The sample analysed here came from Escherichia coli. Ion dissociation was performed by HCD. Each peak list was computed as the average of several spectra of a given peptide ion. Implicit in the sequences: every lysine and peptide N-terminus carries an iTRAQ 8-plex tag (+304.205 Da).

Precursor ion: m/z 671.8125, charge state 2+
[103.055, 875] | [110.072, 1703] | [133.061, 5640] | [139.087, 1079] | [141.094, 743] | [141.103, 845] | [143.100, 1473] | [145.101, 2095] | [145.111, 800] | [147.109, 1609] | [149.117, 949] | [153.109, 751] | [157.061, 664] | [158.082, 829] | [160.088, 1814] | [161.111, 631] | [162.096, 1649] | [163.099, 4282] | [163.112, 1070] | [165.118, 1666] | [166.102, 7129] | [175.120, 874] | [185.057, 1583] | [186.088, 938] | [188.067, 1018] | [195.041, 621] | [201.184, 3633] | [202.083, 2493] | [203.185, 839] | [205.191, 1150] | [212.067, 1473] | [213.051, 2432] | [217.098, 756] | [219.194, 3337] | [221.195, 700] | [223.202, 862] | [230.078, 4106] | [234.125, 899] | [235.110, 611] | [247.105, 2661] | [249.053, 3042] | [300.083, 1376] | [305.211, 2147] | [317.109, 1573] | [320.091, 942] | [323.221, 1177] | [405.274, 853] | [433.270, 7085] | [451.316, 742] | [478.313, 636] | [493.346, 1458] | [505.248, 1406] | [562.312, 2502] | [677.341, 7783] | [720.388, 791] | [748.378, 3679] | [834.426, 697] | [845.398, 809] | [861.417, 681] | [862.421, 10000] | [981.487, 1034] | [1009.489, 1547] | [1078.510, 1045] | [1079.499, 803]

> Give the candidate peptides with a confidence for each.
  QEDANFSNN | 0.99

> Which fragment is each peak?
133.061,y1
186.088,AN internal
202.083,SN internal
217.098,FS-H2O internal
230.078,y2-NH3
235.110,FS internal
247.105,y2
305.211,intact tag
317.109,y3-NH3
405.274,a1
433.270,b1
562.312,b2
677.341,b3
720.388,a4
748.378,b4
834.426,a5
845.398,b5-NH3
862.421,b5
981.487,a6
1009.489,b6
1078.510,b7-H2O
1079.499,b7-NH3

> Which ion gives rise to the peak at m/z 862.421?
m/z 862.421: b5, the first 5 residues (QEDAN), charge 1+.

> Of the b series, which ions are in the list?
b1, b2, b3, b4, b5 and b6.

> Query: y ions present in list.
y1 and y2.